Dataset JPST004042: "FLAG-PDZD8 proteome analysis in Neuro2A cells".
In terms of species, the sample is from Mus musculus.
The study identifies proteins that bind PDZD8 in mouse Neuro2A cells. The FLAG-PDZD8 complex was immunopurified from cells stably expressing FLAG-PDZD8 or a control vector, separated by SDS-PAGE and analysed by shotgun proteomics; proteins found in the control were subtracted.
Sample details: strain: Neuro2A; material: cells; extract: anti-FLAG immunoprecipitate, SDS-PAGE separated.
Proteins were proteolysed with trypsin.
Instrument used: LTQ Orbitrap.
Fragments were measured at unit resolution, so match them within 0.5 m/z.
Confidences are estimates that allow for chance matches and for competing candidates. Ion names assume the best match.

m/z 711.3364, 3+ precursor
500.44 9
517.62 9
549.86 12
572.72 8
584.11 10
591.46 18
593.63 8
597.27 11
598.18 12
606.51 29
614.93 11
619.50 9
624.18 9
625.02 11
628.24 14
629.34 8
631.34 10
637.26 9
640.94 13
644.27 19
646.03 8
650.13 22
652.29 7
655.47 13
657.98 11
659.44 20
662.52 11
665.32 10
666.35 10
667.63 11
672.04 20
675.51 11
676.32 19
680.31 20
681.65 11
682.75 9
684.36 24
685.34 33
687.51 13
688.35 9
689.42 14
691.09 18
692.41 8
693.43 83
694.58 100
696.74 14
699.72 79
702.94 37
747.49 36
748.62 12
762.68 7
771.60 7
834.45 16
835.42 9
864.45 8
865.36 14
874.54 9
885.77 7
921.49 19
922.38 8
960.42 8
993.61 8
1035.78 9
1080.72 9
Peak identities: -
First choice: no reliable match